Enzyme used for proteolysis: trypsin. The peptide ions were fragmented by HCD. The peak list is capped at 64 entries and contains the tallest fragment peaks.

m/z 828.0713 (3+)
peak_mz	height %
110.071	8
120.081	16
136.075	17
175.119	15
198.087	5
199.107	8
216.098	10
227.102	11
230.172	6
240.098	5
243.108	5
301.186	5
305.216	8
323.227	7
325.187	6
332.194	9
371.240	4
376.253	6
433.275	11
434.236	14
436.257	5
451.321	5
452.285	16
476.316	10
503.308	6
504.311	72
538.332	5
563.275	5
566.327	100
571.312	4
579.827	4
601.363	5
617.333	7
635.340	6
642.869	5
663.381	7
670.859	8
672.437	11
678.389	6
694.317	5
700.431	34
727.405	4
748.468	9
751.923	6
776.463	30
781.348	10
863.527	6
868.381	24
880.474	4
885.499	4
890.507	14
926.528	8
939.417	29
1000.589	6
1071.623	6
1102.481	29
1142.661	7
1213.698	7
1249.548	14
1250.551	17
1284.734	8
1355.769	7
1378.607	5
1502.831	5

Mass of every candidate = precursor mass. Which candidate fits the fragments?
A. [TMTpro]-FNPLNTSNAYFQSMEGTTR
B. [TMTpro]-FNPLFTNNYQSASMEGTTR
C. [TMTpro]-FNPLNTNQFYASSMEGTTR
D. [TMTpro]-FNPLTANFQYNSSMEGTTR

Answer: C ([TMTpro]-FNPLNTNQFYASSMEGTTR).

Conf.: near certain
Fragment matches:
566.327	b2
776.463	b4
939.417	y9
1102.481	y10
868.381	y8
1250.551	y11 isotope
136.075	immonium Y
120.081	immonium F
452.285	b1
175.119	y1
890.507	b5
1249.548	y11
434.236	y4
781.348	y7
216.098	int. NT
748.468	a4
305.216	tag ion
663.381	b3
325.187	int. NPL
694.317	y6
538.332	a2
563.275	y5
198.087	int. NT-H2O
243.108	int. NQ